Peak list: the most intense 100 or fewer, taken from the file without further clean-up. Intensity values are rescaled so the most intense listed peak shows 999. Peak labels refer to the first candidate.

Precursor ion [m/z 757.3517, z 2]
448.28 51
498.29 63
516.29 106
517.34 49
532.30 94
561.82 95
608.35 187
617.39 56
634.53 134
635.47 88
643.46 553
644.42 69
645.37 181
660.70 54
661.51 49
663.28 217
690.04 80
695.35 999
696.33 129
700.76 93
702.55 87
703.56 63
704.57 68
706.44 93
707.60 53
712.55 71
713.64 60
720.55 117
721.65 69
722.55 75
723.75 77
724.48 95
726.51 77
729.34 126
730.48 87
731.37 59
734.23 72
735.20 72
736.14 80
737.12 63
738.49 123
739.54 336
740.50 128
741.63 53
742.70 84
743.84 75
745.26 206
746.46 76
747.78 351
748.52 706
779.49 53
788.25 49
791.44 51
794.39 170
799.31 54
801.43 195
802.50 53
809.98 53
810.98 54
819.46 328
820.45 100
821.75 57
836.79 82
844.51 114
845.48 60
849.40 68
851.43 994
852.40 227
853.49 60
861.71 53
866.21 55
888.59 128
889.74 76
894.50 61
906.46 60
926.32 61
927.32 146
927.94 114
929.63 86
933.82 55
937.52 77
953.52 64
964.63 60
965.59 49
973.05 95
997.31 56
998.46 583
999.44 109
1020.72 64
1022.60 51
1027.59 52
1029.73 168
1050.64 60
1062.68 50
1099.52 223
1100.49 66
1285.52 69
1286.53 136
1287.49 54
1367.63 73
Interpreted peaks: y4 = 448.28, y5 = 608.35, y6 = 695.35, y7 = 794.39, y8 = 851.43, y9 = 998.46, y10 = 1099.52, y11 = 1285.52, y11^2 = 643.46, y12^2 = 700.76, b4 = 516.29, b5 = 663.28, b7 = 819.46, b8 = 906.46, b12 = 1367.63, b4-H2O = 498.29, b5-H2O = 645.37, b7-H2O = 801.43, a7 = 791.44, precursor-H2O^2 = 748.52, b4 M+1 = 517.34, y6 M+1 = 696.33, b7-H2O M+1 = 802.50, b7 M+1 = 820.45, y8 M+1 = 852.40, y9 M+1 = 999.44, y10 M+1 = 1100.49
Candidate: IDWTFGVSC(cam)DSVK
Estimated probability: 0.99
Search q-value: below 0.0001; Measured neutral mass: 1512.689 Da; Order not shown by the fragments: D10-V12

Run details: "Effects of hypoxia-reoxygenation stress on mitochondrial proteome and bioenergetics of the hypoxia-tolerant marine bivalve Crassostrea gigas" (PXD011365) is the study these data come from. The sample analysed here came from Magallana gigas. Sample conditions: material: gill mitochondria; extract: phosphoprotein-enriched mitochondrial proteins. Proteins were proteolysed with trypsin. Fragment masses are of low resolution, good to about 0.5 m/z.